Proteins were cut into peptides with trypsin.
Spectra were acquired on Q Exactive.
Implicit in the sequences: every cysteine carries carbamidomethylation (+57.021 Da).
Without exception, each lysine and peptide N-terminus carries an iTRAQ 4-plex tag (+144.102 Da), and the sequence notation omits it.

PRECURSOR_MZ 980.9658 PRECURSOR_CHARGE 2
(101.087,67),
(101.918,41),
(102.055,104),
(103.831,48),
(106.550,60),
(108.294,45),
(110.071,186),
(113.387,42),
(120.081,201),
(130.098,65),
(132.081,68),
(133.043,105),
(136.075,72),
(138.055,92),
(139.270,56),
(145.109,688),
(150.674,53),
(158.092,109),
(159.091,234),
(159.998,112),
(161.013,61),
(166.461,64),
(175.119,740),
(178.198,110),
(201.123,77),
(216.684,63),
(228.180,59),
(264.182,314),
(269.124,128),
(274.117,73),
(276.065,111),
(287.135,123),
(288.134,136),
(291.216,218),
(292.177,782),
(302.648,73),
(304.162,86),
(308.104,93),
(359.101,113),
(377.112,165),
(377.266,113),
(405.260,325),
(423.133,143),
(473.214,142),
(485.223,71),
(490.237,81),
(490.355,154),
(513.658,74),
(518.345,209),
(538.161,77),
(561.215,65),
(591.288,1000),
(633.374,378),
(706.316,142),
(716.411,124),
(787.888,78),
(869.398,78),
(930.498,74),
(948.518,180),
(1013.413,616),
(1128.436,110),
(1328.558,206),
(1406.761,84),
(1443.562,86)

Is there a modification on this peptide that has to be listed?
No, there is none to report.

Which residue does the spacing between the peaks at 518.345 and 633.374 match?
The spacing comes out at 115.029. That corresponds to aspartate (D), residue mass 115.027.

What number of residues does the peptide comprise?
Residues: 14.

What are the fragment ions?
102.055 [imm. E], 120.081 [imm. F], 133.043 [imm. C(cam)], 145.109 [intact tag], 158.092 [y1-17], 159.091 [imm. W], 175.119 [y1], 201.123 [internal-TV], 264.182 [a1], 276.065 [internal-CD], 287.135 [y2-17], 288.134 [internal-TW], 292.177 [b1], 304.162 [y2], 308.104 [internal-FC], 359.101 [internal-CDT-18], 377.112 [internal-CDT], 377.266 [a2], 405.260 [b2], 423.133 [internal-DFC], 473.214 [y3-17], 490.237 [y3], 490.355 [a3], 518.345 [b3], 538.161 [internal-DFCD], 591.288 [y4], 633.374 [b4], 706.316 [y5], 716.411 [b5-18], 930.498 [b7-18], 948.518 [b7], 1013.413 [y7], 1128.436 [y8], 1328.558 [y10], 1443.562 [y11]

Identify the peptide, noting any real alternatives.
FLLDTVDFCDTWER (prob. 99%)

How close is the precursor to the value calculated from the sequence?
By calculation the m/z is 980.9652, which means an error of +0.6 ppm.

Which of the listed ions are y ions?
y1, y2, y3, y4, y5, y7, y8, y10 and y11.

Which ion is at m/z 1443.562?
Ion y11 is the peak at m/z 1443.562: the last 11 residues (DTVDFCDTWER), charge 1+.